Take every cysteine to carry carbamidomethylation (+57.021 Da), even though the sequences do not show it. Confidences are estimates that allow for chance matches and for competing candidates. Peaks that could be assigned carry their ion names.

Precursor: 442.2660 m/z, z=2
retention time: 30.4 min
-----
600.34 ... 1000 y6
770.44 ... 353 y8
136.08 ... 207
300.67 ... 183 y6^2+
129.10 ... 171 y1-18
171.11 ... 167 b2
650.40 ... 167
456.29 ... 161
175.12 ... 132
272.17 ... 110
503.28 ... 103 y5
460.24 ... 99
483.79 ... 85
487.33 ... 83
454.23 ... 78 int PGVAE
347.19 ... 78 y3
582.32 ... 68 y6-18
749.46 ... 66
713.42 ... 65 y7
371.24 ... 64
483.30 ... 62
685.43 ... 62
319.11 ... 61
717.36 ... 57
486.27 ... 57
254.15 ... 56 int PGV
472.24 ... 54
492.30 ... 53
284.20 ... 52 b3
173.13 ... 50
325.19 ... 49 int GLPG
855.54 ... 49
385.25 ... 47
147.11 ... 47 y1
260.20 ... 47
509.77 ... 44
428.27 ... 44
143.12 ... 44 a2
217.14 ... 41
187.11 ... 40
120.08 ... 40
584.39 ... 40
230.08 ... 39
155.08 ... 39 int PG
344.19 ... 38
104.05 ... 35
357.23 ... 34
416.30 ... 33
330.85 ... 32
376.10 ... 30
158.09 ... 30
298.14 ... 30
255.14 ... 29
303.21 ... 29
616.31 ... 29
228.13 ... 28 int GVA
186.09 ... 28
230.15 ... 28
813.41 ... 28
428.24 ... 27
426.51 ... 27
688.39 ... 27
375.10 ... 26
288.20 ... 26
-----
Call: IGLPGVAEK (firm, 99%)
Modifications: none | Molecular formula: C40H70N10O12 | Calculated monoisotopic mass: 882.5175 Da | Share of listed intensity explained: 50% | Bonds covered: 6 of 8 | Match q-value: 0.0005 | Source protein: Exosome complex component RRP46 (EXOSC5, Q9NQT4) | Residues: 84-92 | Organism: Homo sapiens | Order not shown by the fragments: G5-V6, A7-E8

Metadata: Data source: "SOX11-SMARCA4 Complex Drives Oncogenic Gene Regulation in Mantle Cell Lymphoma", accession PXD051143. This sample is of Homo sapiens origin. Sample conditions: strain: JVM2; material: nuclear protein extract; genotype: BioID2 only (control); treatment: doxycycline 0.1 ug/mL and biotin 50 uM; time: 24 h; extract: streptavidin pull-down of biotinylated proteins. Protein digestion was performed with trypsin. These are HCD spectra acquired on Orbitrap Fusion Lumos.